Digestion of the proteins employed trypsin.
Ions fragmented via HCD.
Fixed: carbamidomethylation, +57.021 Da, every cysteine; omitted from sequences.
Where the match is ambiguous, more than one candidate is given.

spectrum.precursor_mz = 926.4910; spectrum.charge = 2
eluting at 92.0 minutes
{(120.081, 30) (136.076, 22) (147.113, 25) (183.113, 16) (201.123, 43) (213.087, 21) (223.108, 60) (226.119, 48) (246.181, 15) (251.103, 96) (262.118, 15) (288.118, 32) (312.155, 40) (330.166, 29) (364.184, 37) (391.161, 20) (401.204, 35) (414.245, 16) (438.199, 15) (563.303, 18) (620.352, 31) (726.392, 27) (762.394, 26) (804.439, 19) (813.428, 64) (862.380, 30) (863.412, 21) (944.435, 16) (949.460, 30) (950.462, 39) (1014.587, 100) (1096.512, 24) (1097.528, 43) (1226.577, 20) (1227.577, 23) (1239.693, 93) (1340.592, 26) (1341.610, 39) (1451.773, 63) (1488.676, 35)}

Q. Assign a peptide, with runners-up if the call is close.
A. LSEAPDPQPLLQSSLEK - 0.99

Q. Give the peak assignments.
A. 147.113 (y1); 563.303 (y5); 804.439 (y7); 1014.587 (y9); 1239.693 (y11); 620.352 (y11²⁺); 1451.773 (y13); 726.392 (y13²⁺); 201.123 (b2); 330.166 (b3); 401.204 (b4); 183.113 (b2-H2O); 312.155 (b3-H2O); 288.118 (int. SEA); 438.199 (int. PDPQ)

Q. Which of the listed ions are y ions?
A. y1, y5, y7, y9, y11 and y13.